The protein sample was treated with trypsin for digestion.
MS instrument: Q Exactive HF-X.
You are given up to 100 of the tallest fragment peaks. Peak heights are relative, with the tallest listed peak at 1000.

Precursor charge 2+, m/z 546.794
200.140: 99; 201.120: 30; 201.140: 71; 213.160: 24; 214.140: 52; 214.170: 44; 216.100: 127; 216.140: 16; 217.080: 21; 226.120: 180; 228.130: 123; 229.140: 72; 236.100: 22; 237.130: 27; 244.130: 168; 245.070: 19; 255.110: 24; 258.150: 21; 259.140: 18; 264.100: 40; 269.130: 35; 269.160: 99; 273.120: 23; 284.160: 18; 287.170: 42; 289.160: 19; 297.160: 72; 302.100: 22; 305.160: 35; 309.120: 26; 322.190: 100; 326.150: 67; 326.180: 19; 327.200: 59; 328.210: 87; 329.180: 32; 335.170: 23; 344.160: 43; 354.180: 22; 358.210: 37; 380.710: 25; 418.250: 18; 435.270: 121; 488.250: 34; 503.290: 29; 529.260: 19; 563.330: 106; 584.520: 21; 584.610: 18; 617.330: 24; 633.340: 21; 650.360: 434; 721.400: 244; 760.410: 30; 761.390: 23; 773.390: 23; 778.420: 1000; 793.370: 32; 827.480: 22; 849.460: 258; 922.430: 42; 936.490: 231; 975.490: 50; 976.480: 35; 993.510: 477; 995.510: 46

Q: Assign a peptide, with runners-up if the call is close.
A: VGSAGASQLFR
ID confidence: confident, 99%
Competing matches: none

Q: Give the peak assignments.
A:
mz,ion
216.100,int. SQ
226.120,b3-H2O
244.130,b3
273.120,int. GSAG
297.160,b4-H2O
305.160,y2-NH3
322.190,y2
329.180,int. SQL
354.180,b5-H2O
380.710,y7-H2O^2+
418.250,y3-NH3
435.270,y3
488.250,y10-H2O^2+
563.330,y4
633.340,y5-NH3
650.360,y5
721.400,y6
760.410,y7-H2O
761.390,y7-NH3
778.420,y7
849.460,y8
936.490,y9
975.490,y10-H2O
976.480,y10-NH3
993.510,y10

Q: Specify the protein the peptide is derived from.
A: Mitochondrial pyruvate carrier 2 (Mpc2, P38718), residues 103 to 113.

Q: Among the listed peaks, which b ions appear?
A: b3.

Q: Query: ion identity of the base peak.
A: The peak at m/z 778.420 is y7: the last 7 residues (GASQLFR), charge 1+.